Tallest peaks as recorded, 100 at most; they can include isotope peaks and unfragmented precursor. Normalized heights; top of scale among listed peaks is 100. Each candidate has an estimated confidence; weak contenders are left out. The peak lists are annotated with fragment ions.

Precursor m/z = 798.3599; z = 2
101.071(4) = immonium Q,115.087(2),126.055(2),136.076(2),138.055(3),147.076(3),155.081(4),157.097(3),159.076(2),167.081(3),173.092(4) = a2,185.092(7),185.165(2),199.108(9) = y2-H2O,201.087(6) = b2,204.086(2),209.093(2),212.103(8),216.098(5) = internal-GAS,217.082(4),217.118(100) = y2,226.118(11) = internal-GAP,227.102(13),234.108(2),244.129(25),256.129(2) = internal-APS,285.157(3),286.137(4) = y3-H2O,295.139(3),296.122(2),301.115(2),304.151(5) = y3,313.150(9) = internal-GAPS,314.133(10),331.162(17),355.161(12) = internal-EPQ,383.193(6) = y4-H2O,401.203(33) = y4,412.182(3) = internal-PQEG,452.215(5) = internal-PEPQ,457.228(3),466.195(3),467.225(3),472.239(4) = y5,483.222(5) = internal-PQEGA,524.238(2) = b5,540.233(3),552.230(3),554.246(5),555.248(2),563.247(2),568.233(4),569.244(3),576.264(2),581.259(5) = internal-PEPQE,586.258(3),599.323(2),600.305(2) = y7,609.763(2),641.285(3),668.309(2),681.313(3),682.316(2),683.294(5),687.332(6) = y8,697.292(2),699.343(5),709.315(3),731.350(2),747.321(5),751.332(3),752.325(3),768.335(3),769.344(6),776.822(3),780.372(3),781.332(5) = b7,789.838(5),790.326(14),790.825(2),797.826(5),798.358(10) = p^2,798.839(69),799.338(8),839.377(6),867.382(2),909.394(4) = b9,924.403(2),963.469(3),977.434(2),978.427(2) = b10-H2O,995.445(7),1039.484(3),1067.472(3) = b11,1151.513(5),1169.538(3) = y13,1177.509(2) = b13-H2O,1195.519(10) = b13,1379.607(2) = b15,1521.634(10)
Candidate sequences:
- AEPEPQEGASAGAPSPT 99%
Modified residues: none
Molecular formula: C66H102N18O28
Calculated mass: 1594.7111 Da
Bonds covered: 11 of 16
From protein: BTB/POZ domain-containing protein KCTD12 (Kctd12, Q6WVG3)
Position in protein: 164-180
Protein's organism: Mus musculus
Precursor neutral mass: 1594.705 Da

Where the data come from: In terms of species, the sample is from Mus musculus. The peptides went into the measurement without being digested by a protease. Acquisition instrument: Q Exactive.